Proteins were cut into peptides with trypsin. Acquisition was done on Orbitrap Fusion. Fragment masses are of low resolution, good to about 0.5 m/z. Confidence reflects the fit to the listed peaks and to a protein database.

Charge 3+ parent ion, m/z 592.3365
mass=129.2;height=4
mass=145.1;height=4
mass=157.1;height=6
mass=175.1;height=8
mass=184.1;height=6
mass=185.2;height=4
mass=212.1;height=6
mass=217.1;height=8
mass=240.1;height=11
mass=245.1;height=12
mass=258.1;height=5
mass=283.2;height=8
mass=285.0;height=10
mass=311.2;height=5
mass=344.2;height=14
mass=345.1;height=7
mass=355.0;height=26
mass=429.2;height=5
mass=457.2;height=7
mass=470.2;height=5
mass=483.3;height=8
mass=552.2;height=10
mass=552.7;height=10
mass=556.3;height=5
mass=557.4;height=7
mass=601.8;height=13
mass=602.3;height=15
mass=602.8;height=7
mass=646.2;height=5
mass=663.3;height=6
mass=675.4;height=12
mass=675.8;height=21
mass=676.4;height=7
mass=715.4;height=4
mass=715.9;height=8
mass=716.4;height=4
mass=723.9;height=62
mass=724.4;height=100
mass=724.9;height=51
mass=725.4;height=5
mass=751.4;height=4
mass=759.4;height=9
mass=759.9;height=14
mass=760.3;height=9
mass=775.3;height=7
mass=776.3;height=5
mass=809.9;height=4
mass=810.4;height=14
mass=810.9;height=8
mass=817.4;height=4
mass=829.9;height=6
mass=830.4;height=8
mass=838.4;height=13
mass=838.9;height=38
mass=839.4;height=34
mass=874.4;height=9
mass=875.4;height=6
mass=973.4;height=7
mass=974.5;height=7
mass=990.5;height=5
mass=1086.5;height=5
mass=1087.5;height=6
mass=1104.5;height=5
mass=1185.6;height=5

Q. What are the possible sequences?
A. VGTAPFVLVVEAFNRR [99%]

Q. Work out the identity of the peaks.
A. 175.1 [y(1) +R], 663.3 [y(5)], 990.5 [y(8) +VVE], 552.7 [y(9)²⁺ +L], 602.3 [y(10)²⁺ +V], 675.8 [y(11)²⁺ +F], 724.4 [y(12)²⁺ +P], 759.9 [y(13)²⁺ +A], 810.4 [y(14)²⁺ +T], 838.9 [y(15)²⁺ +G], 258.1 [b(3) +VGT], 775.3 [y(6)-NH3], 874.4 [y(7)-NH3], 240.1 [b(3)-H2O], 311.2 [b(4)-H2O], 129.2 [a(2)], 875.4 [y(7)-NH3 M+1]